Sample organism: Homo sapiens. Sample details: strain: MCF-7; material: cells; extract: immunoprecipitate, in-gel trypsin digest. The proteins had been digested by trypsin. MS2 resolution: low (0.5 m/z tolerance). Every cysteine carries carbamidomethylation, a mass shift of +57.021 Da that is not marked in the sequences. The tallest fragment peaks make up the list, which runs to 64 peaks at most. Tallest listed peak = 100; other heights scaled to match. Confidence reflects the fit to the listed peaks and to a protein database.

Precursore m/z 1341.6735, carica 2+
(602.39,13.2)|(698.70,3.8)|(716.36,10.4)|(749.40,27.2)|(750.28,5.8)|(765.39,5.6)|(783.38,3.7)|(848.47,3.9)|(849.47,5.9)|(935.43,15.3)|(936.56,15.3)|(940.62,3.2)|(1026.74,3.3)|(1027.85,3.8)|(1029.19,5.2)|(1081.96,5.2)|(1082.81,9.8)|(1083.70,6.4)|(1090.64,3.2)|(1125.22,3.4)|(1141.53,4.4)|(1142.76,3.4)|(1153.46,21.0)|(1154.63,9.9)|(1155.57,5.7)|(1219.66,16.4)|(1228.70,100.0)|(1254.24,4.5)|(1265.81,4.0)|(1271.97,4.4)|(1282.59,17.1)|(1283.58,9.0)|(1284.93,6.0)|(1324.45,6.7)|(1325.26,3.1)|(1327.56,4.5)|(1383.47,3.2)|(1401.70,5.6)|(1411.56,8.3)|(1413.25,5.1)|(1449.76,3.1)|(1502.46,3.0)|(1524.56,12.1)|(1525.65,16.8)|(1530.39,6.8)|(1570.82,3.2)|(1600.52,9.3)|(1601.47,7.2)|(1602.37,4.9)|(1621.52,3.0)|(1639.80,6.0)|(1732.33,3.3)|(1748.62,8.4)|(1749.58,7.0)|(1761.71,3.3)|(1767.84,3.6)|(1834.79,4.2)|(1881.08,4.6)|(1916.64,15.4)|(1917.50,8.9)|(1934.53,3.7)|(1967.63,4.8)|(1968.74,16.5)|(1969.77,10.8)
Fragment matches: 602.39 = y5; 749.40 = y6; 848.47 = y7; 935.43 = y8; 1153.46 = y10; 1282.59 = y11; 1411.56 = y12; 1524.56 = y13; 1600.52 = b14; 1834.79 = b16; 1141.53 = b10-NH3; 1383.47 = b12-NH3; 750.28 = y6 M+1; 1154.63 = y10 M+1; 1283.58 = y11 M+1; 1601.47 = b14 M+1
Proposed peptides:
1) NLPQYVSNELLEEAFSVFGQVE[Methyl]R (80%)